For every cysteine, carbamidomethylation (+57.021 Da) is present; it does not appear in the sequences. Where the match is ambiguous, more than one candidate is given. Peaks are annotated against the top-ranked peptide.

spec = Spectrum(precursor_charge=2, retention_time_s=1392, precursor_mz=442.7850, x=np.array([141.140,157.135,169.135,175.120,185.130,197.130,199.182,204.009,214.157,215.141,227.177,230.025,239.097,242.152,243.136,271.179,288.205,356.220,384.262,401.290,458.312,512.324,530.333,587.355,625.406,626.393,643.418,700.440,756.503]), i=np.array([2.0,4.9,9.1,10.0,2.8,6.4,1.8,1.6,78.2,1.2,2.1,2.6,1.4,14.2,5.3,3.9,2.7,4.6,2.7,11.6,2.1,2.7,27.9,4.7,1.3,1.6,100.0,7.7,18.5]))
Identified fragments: 175.12 = y1; 199.18 = internal IL-28; 214.16 = a2; 215.14 = internal LE-28; 227.18 = internal IL; 242.15 = b2; 243.14 = internal LE; 271.18 = y2-17; 288.21 = y2; 356.22 = internal ILE; 384.26 = y3-17; 401.29 = y3; 512.32 = y4-18; 530.33 = y4; 625.41 = y5-18; 626.39 = y5-17; 643.42 = y5; 756.50 = y6
Best candidate: QILEILR
Match probability: 0.25
Other candidates: QILELLR [0.25]; QLLELLR [0.25]; QLLEILR [0.25]

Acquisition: The sample derives from Sus scrofa domesticus. Sample details: strain: IPEC-J2; material: cells; genotype: overexpression of Flag-BIRC6-236aa; treatment: TGEV infection; dose: 1 MOI; time: 12 h after infection. Peptides were generated by digestion with trypsin. Instrument used: Orbitrap Fusion Lumos. Fragmentation used: HCD.